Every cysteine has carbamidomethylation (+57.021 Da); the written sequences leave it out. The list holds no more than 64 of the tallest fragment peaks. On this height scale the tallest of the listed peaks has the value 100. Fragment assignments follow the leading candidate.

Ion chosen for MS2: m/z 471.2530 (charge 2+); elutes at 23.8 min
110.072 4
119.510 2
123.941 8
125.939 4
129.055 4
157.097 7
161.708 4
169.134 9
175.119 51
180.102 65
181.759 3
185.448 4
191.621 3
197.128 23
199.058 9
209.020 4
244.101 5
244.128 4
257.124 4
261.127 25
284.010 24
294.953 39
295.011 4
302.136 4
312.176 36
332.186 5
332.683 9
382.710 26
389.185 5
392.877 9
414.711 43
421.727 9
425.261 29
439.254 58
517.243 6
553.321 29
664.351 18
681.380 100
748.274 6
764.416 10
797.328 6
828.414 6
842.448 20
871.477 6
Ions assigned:
110.07: imm. H
175.12: y1
197.13: b2-CH4SO
257.12: internal-QQ
261.13: b2
312.18: y2
332.68: y5-NH3(2+)
382.71: y6-CH4SO(2+)
389.19: b3
414.71: y6(2+)
425.26: y3
439.25: parent-CH4SO(2+)
517.24: b4
553.32: y4
664.35: y5-NH3
681.38: y5
764.42: y6-CH4SO
828.41: y6
Best hit: LM(+15.99)QQLHR - 99%
Modifications: oxidation on M2
Chemical formula: C39H68N14O11S
Precursor mass error: +0.2 ppm
Intensity explained: 65%
Backbone bonds with an ion: 6 of 6
Source protein: Mucin-20 (MUC20, Q8N307)
Position in protein: 684-690
Organism: Homo sapiens
Precursor neutral mass: 940.491 Da

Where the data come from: The sample was sourced from Homo sapiens. Protease for the digest: trypsin. The fragmentation method was HCD.